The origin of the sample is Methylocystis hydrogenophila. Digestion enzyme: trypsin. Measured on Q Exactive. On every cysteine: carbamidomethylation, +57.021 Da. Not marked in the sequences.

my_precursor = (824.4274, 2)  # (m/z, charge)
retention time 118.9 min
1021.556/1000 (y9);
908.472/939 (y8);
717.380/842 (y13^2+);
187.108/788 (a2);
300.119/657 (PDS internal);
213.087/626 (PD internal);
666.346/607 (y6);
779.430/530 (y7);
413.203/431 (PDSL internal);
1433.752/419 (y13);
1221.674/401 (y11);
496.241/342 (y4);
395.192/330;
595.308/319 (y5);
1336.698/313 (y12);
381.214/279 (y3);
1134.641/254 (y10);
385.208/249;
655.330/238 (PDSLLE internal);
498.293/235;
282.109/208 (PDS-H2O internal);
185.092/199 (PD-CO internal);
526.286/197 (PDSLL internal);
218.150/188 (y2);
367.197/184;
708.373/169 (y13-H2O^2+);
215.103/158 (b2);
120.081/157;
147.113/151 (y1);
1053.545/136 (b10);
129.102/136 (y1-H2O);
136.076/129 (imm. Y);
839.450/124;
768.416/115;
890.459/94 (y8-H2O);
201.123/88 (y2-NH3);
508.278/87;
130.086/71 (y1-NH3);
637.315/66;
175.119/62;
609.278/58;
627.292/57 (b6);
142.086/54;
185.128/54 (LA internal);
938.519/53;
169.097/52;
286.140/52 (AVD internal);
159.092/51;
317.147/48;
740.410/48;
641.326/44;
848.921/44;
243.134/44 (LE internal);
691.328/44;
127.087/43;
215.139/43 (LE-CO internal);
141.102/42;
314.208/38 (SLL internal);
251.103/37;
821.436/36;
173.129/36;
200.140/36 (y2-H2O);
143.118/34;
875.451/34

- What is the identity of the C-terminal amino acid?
  Lysine [K].

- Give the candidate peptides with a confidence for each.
  DVPDSLLELAVDYAK [confident, 99%]

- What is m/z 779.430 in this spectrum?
  The ion y7 gives the peak at m/z 779.430; it corresponds to the last 7 residues (LAVDYAK), charge 1+.